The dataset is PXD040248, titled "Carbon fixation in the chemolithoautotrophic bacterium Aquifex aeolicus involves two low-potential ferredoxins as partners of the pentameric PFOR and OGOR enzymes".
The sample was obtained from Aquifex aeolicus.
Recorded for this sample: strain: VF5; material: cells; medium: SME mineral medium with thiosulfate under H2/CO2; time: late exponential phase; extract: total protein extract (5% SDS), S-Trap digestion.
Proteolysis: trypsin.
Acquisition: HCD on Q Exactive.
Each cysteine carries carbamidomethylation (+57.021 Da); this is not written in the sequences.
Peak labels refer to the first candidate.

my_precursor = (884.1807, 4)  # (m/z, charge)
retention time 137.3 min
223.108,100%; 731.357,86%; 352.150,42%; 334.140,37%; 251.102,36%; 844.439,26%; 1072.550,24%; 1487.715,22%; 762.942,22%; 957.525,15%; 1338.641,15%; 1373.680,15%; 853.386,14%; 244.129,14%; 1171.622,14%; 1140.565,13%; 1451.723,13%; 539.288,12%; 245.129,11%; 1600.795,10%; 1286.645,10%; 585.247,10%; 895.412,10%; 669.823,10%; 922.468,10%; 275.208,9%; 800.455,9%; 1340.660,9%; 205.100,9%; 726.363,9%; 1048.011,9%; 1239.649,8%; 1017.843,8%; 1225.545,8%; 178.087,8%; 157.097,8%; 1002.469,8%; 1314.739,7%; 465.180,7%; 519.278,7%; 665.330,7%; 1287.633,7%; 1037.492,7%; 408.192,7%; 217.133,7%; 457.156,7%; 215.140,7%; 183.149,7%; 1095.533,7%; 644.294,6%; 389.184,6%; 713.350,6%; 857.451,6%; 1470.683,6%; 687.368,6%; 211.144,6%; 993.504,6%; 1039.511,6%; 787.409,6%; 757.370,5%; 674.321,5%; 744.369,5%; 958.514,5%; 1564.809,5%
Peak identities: [(223.11, "a2"), (731.36, "y6"), (352.15, "b3"), (334.14, "b3-H2O"), (251.10, "b2"), (844.44, "y7"), (1072.55, "y9"), (1487.72, "y13"), (957.53, "y8"), (1373.68, "y12"), (244.13, "internal DK"), (1171.62, "y10"), (245.13, "internal PF"), (1600.80, "y14"), (1286.65, "y11"), (275.21, "y2"), (1017.84, "y27+++"), (465.18, "b4-H2O"), (519.28, "y4"), (665.33, "internal PFYSGL"), (408.19, "internal PFY"), (217.13, "internal PF-CO"), (457.16, "internal PDED"), (183.15, "internal IP-CO"), (713.35, "y6-H2O"), (857.45, "y15++"), (1470.68, "y13-NH3"), (211.14, "internal IP"), (744.37, "y13++")]
Potential peptides:
1. SYTMPFYSGLKEN(deam)GMIIINSDVDIIPDEDKK: likely
Precursor neutral mass: 3532.694 Da